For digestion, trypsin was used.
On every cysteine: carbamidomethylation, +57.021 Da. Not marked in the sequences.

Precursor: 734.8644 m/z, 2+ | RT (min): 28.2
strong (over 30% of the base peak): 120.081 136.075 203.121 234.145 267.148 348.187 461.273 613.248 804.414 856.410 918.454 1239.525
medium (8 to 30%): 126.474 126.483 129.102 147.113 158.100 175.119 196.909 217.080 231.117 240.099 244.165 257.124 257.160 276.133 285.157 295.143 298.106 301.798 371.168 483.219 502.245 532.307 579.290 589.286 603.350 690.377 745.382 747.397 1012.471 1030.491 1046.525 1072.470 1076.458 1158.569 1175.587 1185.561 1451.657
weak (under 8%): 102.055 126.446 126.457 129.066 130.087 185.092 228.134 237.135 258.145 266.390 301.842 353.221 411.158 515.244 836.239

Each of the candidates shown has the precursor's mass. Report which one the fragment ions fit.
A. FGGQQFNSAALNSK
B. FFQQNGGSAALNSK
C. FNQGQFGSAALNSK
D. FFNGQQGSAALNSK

(B)

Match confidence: firm, 99%
Labelled peaks: immonium F = 120.08, a2 = 267.15, y9 = 804.41, y3 = 348.19, y10 = 918.45, y2 = 234.15, y4 = 461.27, y1-H2O = 129.10, y1 = 147.11, b2 = 295.14, internal QQN = 371.17, y12-NH3^2 = 579.29, y8 = 747.40, y5 = 532.31, y11 = 1046.53, y6 = 603.35, y7 = 690.38, y1-NH3 = 130.09, y11-NH3^2 = 515.24